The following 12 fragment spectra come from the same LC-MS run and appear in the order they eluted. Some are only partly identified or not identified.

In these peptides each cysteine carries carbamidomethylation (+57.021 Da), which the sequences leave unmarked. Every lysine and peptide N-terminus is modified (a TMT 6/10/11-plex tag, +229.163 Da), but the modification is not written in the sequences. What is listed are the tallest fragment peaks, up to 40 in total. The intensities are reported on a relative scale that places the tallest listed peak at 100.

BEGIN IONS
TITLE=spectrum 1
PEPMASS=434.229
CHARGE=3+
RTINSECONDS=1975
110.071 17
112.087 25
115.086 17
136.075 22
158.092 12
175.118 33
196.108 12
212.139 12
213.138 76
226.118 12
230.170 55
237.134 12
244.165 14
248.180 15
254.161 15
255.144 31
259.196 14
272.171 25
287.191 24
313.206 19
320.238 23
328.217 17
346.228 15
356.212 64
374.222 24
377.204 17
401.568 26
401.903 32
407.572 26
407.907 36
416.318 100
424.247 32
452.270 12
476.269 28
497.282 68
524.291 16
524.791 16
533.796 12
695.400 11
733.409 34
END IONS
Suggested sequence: GS(+79.97)PPRPQPR 99%
Modifications: phosphorylation on S2; Elemental formula: C50[13C]4H91N17[15N]O17P; Calculated mass: 1299.6652 Da; Intensity explained: 46%; Residues the ladder does not order: P3-R5, P6-Q7
Explained peaks:
175.118 → y1
272.171 → y2
497.282 → y4
424.247 → y7²⁺
287.191 → b1
158.092 → y1-NH3
254.161 → y2-H2O
255.144 → y2-NH3
733.409 → y6-NH3
356.212 → b2-H3PO4
259.196 → a1
401.568 → prec-H3PO4³⁺
112.087 → R-NH3 immonium
230.170 → cleaved tag
401.903 → prec-H3PO4³⁺ isotope

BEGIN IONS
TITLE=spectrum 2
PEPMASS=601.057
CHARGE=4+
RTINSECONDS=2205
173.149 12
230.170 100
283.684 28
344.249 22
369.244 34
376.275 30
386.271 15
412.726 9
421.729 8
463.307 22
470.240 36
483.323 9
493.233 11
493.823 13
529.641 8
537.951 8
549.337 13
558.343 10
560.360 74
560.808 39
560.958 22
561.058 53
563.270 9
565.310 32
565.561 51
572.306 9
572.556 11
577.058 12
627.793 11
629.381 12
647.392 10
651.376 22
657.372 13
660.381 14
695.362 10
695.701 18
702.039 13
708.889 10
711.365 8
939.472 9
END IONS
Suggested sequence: not identified

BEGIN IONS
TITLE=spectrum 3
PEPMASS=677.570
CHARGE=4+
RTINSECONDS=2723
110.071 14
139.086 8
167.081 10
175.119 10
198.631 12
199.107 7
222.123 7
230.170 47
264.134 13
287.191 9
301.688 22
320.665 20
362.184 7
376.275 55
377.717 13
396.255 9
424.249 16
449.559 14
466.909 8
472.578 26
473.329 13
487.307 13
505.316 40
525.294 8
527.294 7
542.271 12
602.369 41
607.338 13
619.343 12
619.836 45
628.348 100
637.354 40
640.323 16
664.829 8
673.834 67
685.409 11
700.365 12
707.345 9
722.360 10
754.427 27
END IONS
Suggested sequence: GHTDTEGRPPS(+79.97)PPPTST(+79.97)PEK at M+1 65% or GHTDTEGRPPS(+79.97)PPPTS(+79.97)TPEK at M+1 10% or GHTDTEGRPPS(+79.97)PPPT(+79.97)STPEK at M+1 10% or GHTDT(+79.97)EGRPPSPPPTST(+79.97)PEK at M+1 5%
The site of the modification is ambiguous.
Explained peaks under the best match:
376.275 → y1
505.316 → y2
602.369 → y3
301.688 → y3²⁺
287.191 → b1
424.249 → b2
525.294 → b3
640.323 → b4
320.665 → b4²⁺
542.271 → b8²⁺
487.307 → y2-H2O
685.409 → y4-H3PO4
362.184 → b5-H2O²⁺
673.834 → b11-H3PO4²⁺
722.360 → b12-H3PO4²⁺
396.255 → a2
199.107 → int PT
110.071 → H immonium
230.170 → cleaved tag

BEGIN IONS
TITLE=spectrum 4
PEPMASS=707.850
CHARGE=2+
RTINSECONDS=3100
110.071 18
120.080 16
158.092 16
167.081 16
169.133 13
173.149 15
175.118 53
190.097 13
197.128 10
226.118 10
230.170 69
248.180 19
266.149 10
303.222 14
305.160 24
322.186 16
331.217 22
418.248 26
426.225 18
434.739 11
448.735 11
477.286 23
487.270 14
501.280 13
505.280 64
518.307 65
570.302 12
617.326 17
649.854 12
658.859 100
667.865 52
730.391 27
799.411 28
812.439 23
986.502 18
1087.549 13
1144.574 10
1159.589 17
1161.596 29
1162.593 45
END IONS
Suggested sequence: TSSPQS(+79.97)PVFR 99%
Modifications: phosphorylation on S6; Elemental formula: C56[13C]4H97N15[15N]O21P; Calculated mass: 1413.6856 Da; Intensity explained: 66%; Residues the ladder does not order: P4-Q5, P7-V8
Explained peaks:
175.118 → y1
322.186 → y2
518.307 → y4
331.217 → b1
418.248 → b2
505.280 → b3
730.391 → b5
158.092 → y1-NH3
305.160 → y2-NH3
501.280 → y4-NH3
812.439 → y7-H3PO4
986.502 → y9-H3PO4
487.270 → b3-H2O
799.411 → b6-H3PO4
303.222 → a1
477.286 → a3
658.859 → prec-H3PO4²⁺
169.133 → int PV-CO
197.128 → int PV
226.118 → int PQ
120.080 → F immonium
230.170 → cleaved tag

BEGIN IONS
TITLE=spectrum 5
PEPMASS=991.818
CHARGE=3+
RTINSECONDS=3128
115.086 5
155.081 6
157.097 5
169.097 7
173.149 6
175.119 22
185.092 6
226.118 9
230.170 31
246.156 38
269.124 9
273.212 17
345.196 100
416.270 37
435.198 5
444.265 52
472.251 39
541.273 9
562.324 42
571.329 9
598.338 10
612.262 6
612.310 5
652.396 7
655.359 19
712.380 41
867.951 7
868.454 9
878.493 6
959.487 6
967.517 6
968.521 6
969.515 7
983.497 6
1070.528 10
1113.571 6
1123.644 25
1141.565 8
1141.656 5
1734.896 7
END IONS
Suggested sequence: DVPGGGPSSSAPAGAEADGPKAS(+79.97)PEAR 99%
Modifications: phosphorylation on S23; Elemental formula: C116[13C]8H200N33[15N]2O47P; Calculated mass: 2972.4283 Da; Intensity explained: 86%; Residues the ladder does not order: P3-G4, P7-S9, P12-S23, P24-E25
Explained peaks:
175.119 → y1
246.156 → y2
472.251 → y4
345.196 → b1
444.265 → b2
598.338 → b4
655.359 → b5
712.380 → b6
983.497 → b9
1070.528 → b10
1141.565 → b11
541.273 → y5-H3PO4
612.310 → y6-H3PO4
1123.644 → y9-H3PO4
562.324 → y9-H3PO4²⁺
1734.896 → y16-H3PO4
867.951 → y16-H3PO4²⁺
416.270 → a2
1113.571 → a11
155.081 → int PG
157.097 → int PS-CO
169.097 → int AP
185.092 → int PS
226.118 → int PAG
269.124 → int PGGG
230.170 → cleaved tag
868.454 → y16-H3PO4²⁺ isotope

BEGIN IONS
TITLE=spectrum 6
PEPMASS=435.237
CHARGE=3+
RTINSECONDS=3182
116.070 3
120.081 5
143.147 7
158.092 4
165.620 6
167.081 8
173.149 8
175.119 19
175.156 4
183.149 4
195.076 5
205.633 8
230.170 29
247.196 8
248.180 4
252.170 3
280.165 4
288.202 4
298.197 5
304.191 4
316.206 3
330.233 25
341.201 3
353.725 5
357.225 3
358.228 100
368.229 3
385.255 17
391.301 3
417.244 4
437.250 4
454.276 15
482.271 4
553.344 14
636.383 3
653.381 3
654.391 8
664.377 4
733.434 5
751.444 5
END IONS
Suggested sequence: QPPTVS(+79.97)PIR 99%
Modifications: phosphorylation on S6; Elemental formula: C52[13C]4H96N14[15N]O18P; Calculated mass: 1302.6900 Da; Intensity explained: 66%; Residues the ladder does not order: P2-T4, V5-S6
Explained peaks:
175.119 → y1
288.202 → y2
385.255 → y3
358.228 → b1
653.381 → b4
158.092 → y1-NH3
368.229 → y3-NH3
454.276 → y4-H3PO4
553.344 → y5-H3PO4
654.391 → y6-H3PO4
751.444 → y7-H3PO4
330.233 → a1
230.170 → cleaved tag

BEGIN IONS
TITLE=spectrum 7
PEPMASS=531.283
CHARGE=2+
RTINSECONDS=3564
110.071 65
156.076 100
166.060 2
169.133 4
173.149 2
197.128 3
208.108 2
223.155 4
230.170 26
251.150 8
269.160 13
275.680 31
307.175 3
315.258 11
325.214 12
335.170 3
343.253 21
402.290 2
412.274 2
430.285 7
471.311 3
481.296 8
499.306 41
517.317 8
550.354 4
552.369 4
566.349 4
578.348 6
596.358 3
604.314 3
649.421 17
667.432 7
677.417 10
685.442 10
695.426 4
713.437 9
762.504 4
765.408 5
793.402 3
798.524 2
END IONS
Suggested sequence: LSS(+79.97)PVLH 98%
Modifications: phosphorylation on S3; Elemental formula: C42[13C]4H78N10[15N]O15P; Calculated mass: 1060.5521 Da; Intensity explained: 67%; Residues the ladder does not order: S3-V5
Explained peaks:
156.076 → y1
269.160 → y2
343.253 → b1
430.285 → b2
793.402 → b5
251.150 → y2-H2O
412.274 → b2-H2O
499.306 → b3-H3PO4
596.358 → b4-H3PO4
695.426 → b5-H3PO4
315.258 → a1
402.290 → a2
765.408 → a5
169.133 → int PV-CO
197.128 → int PV
110.071 → H immonium
230.170 → cleaved tag

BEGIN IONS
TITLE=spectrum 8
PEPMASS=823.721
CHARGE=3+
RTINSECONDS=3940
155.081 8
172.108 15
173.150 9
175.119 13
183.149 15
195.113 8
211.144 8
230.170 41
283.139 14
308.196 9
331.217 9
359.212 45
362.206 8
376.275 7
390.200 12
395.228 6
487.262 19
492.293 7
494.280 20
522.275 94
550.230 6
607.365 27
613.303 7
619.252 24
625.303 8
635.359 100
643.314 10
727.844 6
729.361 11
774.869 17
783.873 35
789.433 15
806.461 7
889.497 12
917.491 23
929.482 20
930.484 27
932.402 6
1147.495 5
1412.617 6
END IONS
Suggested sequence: EYIPGQPPLSQSSDSS(+79.97)PTRN 70% or EYIPGQPPLSQSSDS(+79.97)SPTRN 15% or another sequence or form 15%
The site of the modification is ambiguous.
Explained peaks under the best match:
487.262 → y4
359.212 → b1
522.275 → b2
635.359 → b3
789.433 → b5
917.491 → b6
643.314 → y6-H3PO4
932.402 → y9-H3PO4
1147.495 → y11-H3PO4
727.844 → y14-H3PO4²⁺
331.217 → a1
494.280 → a2
607.365 → a3
889.497 → a6
155.081 → int PG
183.149 → int IP-CO
195.113 → int PP
211.144 → int IP
283.139 → int PGQ
308.196 → int PPL
395.228 → int PPLS
230.170 → cleaved tag

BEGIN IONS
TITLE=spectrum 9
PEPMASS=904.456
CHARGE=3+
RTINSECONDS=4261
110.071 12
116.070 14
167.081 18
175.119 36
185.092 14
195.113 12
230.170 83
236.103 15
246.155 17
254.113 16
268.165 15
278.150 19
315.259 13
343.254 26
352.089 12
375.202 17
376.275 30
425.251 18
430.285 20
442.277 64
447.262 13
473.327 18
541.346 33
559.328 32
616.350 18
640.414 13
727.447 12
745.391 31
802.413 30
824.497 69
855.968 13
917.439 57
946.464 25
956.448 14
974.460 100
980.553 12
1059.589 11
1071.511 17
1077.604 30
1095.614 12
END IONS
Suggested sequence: LSEGEGN(+0.98)GPPPT(+79.97)VAPSSPSVVPVAR 90%
Modifications: deamidation on N7 and phosphorylation on T12; Elemental formula: C112[13C]4H189N29[15N]O42P; Calculated mass: 2710.3418 Da; Intensity explained: 83%; Residues the ladder does not order: P10-A14, P15-S17, P22-V23
Explained peaks:
175.119 → y1
246.155 → y2
442.277 → y4
541.346 → y5
640.414 → y6
727.447 → y7
824.497 → y8
1095.614 → y11
343.254 → b1
430.285 → b2
559.328 → b3
616.350 → b4
745.391 → b5
802.413 → b6
917.439 → b7
974.460 → b8
1071.511 → b9
425.251 → y4-NH3
447.262 → y9-H2O²⁺
980.553 → y10-H2O
1077.604 → y11-H2O
946.464 → y19-H2O²⁺
956.448 → b8-H2O
315.259 → a1
167.081 → int PS-H2O
185.092 → int PS
195.113 → int PP
268.165 → int VAP
230.170 → cleaved tag

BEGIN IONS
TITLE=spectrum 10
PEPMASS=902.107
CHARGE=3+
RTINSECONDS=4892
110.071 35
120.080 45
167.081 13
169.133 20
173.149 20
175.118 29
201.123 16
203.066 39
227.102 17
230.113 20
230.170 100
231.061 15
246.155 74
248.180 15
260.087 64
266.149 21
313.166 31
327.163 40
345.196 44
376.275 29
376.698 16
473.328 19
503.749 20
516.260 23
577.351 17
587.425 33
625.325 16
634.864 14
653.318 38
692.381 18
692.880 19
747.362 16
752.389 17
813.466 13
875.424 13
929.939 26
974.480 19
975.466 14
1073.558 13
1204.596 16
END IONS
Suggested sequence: N(+0.98)GNHVANS(+79.97)PVSIMVVQSEIGDAR 85% or another sequence or form 15%
Modifications: deamidation on N1 and phosphorylation on S8; Elemental formula: C107[13C]4H184N32[15N]O41PS; Calculated mass: 2703.2890 Da; Intensity explained: 53%; Residues the ladder does not order: G2-N3, A6-I12, S17-E18, I19-D21
Explained peaks:
175.118 → y1
246.155 → y2
266.149 → y5²⁺
747.362 → y7
875.424 → y8
974.480 → y9
1073.558 → y10
1204.596 → y11
345.196 → b1
516.260 → b3
653.318 → b4
327.163 → b4²⁺
752.389 → b5
376.698 → b5²⁺
503.749 → b8-H3PO4²⁺
625.325 → a4
201.123 → int SI
110.071 → H immonium
230.170 → cleaved tag

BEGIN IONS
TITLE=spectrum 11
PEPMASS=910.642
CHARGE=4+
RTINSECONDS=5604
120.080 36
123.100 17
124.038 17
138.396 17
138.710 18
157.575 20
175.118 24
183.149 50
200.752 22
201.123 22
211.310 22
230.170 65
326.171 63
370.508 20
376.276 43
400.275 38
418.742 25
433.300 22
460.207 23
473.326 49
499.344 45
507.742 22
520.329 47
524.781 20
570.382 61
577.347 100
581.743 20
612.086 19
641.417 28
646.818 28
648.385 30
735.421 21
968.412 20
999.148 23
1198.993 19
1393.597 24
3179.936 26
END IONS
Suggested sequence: GIVAAS(+79.97)GSETEDEDSM(+15.99)DIPLDLS(+79.97)S(+79.97)SAGSGK 15% or GIVAAS(+79.97)GS(+79.97)ETEDEDSM(+15.99)DIPLDLS(+79.97)SSAGSGK 10% or GIVAAS(+79.97)GS(+79.97)ETEDEDSM(+15.99)DIPLDLSS(+79.97)SAGSGK 5% or GIVAAS(+79.97)GSETEDEDS(+79.97)M(+15.99)DIPLDLS(+79.97)SSAGSGK 5% or another sequence or form 65%
The site of the modification is ambiguous.
Explained peaks under the best match:
376.276 → y1
433.300 → y2
520.329 → y3
577.347 → y4
648.385 → y5
735.421 → y6
400.275 → b2
499.344 → b3
570.382 → b4
641.417 → b5
1393.597 → y11-NH3
326.171 → int DIP
230.170 → cleaved tag

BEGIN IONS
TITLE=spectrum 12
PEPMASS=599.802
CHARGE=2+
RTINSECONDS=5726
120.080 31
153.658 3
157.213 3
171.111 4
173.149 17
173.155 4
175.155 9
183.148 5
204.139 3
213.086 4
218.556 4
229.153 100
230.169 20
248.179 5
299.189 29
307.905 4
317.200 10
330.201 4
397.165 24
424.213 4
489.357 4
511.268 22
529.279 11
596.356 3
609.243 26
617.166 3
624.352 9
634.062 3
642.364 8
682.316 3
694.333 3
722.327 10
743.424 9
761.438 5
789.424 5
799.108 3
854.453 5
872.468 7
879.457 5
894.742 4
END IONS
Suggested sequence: S(+79.97)PDLFTPL 85% or SPDLFT(+79.97)PL 15%
The site of the modification is ambiguous.
Modifications: phosphorylation on S1; Elemental formula: C50[13C]4H85N9[15N]O18P; Calculated mass: 1197.5885 Da; Intensity explained: 60%; Residues the ladder does not order: P2-D3, P7-L8
Explained peaks under the best match:
229.153 → y2
330.201 → y3
397.165 → b1
609.243 → b3
722.327 → b4
511.268 → b3-H3PO4
624.352 → b4-H3PO4
872.468 → b6-H3PO4
694.333 → a4
213.086 → int PD
120.080 → F immonium
230.169 → cleaved tag

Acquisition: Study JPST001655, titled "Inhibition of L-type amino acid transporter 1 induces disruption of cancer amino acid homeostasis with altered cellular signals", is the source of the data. Organism: Homo sapiens. Sample details: material: biliary tract cancer cells; strain: KKU-100; time: 15 min; extract: Fe(III)-IMAC phosphopeptide enrichment. The peptides result from digestion with trypsin. Mass spectrometer used: Q Exactive.